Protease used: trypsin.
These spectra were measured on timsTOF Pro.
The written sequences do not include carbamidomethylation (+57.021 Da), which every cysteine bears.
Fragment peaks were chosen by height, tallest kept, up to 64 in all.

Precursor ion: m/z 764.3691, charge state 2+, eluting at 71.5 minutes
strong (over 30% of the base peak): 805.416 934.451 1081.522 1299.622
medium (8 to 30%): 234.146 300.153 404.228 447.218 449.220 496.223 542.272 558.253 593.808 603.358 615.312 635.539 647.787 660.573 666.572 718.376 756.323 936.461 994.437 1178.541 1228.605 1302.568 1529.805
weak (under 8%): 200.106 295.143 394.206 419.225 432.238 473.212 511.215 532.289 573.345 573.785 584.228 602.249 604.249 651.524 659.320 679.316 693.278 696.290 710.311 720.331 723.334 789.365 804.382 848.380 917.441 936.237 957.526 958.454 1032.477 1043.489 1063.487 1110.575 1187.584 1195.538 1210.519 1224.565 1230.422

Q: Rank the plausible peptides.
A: {"VEAFFESWQAVSK": "confident"}

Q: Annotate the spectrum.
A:
234.146	y2
295.143	int FF
300.153	b3
394.206	y7-18^2+
419.225	a4
447.218	b4
473.212	int SWQA
511.215	int FFES
718.376	y6
723.334	b6
805.416	y7
917.441	y8-17
934.451	y8
1081.522	y9
1195.538	b10
1228.605	y10
1299.622	y11

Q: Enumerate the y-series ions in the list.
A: y2, y6, y7, y8, y9, y10 and y11.

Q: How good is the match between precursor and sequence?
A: The calculated m/z is 764.3775, so the error is -11.1 ppm.

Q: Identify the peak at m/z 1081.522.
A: m/z 1081.522 is y9: the last 9 residues (FESWQAVSK), charge 1+.

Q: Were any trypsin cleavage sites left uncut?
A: The peptide contains none.